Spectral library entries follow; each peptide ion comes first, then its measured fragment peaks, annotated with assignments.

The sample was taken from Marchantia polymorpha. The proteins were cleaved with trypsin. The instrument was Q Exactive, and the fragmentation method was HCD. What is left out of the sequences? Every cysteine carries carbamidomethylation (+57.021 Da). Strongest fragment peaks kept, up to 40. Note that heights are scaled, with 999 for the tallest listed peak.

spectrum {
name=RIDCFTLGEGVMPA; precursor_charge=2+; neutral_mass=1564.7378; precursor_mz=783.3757
| mz | Relative intensity | assignment |
| :-: | :-: | :-: |
| 101.071 | 34 |  |
| 102.055 | 52 | immonium E |
| 104.053 | 123 | immonium M |
| 110.072 | 210 |  |
| 120.081 | 114 | immonium F |
| 129.102 | 129 |  |
| 133.061 | 65 |  |
| 136.076 | 48 |  |
| 143.118 | 31 | int LG-CO |
| 171.113 | 57 | int LG |
| 173.093 | 32 |  |
| 175.120 | 32 |  |
| 187.073 | 59 | int GE |
| 187.108 | 999 | y_2 |
| 199.181 | 31 |  |
| 215.139 | 56 | int TL |
| 243.135 | 49 |  |
| 244.093 | 46 | int GEG |
| 286.140 | 88 | int EGV |
| 318.148 | 153 | y_3 |
| 357.178 | 90 | int LGEG |
| 385.218 | 41 | b_3 |
| 546.762 | 37 | b_9++ |
| 554.305 | 153 |  |
| 575.774 | 39 |  |
| 669.330 | 40 |  |
| 670.288 | 88 |  |
| 726.826 | 40 |  |
| 774.863 | 31 | precursor-NH3++ |
| 793.369 | 34 | b_6 |
| 906.448 | 84 | b_7 |
| 995.510 | 31 |  |
| 1092.500 | 38 |  |
| 1108.584 | 33 |  |
| 1149.539 | 165 | b_10 |
| 1220.617 | 73 | a_11 |
| 1221.589 | 41 |  |
| 1248.611 | 135 | b_11 |
| 1351.645 | 92 | a_12 |
| 1379.645 | 173 | b_12 |
}
Confidence: firm